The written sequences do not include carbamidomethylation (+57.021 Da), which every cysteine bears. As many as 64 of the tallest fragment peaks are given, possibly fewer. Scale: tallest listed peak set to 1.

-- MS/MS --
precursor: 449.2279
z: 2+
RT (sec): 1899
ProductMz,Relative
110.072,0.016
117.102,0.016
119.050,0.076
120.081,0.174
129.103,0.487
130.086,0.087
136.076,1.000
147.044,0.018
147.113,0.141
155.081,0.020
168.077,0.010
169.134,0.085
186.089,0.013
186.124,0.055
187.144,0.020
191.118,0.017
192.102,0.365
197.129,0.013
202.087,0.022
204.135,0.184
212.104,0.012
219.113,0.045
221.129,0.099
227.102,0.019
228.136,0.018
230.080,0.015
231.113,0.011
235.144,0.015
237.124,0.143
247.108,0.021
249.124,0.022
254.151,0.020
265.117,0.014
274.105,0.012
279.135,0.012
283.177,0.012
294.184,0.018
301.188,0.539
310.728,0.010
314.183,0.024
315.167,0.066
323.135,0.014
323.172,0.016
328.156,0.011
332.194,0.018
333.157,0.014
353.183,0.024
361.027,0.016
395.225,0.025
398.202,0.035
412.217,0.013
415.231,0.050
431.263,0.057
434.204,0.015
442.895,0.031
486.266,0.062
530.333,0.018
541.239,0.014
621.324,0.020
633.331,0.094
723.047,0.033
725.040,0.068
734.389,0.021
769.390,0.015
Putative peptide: YTFANPGK (confidence 0.99)
Molecular formula: C42H60N10O12 | Mass error: +2.3 ppm | Intensity explained: 73% | Bond coverage: 7 of 7 | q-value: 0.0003 | Protein: Sulfatase-modifying factor enzyme-like domain-containing protein (HMPREF9195_00570, A0AA87TFT5)
Matched peaks: 136.08: immonium Y, 301.19: y3, 129.10: y1-18, 204.14: y2, 120.08: immonium F, 237.12: a2, 147.11: y1, 221.13: TF-28 internal, 633.33: y6, 130.09: y1-17, 486.27: y5, 186.12: y2-18, 415.23: y4, 219.11: FA internal, 398.20: y4-17, 249.12: TF internal, 247.11: b2-18, 734.39: y7, 155.08: PG internal, 191.12: FA-28 internal, 434.20: TFAN internal, 333.16: FAN internal, 265.12: b2, 186.09: AN internal, 283.18: y3-18, 212.10: NP internal, 231.11: TF-18 internal

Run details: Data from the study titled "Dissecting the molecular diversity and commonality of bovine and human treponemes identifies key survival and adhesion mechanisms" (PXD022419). Recorded for this sample: material: cell pellet. Enzyme used for proteolysis: trypsin. Data acquired on Q Exactive.